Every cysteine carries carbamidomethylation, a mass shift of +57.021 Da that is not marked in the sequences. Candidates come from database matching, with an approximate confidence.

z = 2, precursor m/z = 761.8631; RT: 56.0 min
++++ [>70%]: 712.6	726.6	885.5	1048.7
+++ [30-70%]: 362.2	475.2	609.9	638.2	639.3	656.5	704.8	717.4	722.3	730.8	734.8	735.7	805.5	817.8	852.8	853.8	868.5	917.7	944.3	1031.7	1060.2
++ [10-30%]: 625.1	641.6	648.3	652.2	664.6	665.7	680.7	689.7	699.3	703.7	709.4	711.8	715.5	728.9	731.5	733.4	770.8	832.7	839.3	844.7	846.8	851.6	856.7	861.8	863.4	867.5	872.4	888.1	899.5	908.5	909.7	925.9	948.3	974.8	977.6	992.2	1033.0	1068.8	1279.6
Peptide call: [Formyl]-YLGLYNDPNSNPK [85%]; else another sequence or form [15%]
Modifications: formylation on the N-terminus
Error: +1.1 ppm
Backbone bonds with an ion: 6 of 12
Residues whose order the peaks leave open: Y1-L2, N6-D7, P8-N11, P12-K13
Annotated peaks: b3 = 362.2 | b4 = 475.2 | y11^2 = 609.9 | b5 = 638.2 | y6 = 656.5 | b7 = 867.5 | y8 = 885.5 | y9 = 1048.7 | b11 = 1279.6

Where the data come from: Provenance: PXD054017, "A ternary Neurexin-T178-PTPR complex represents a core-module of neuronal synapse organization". The study covers Mus musculus and Rattus norvegicus. The sample: material: brain membrane fraction; treatment: affinity purification with anti-RTN4R; method: Orbitrap Elite, CID top10. Proteins were proteolysed with trypsin. Fragment m/z values are accurate only to about 0.5.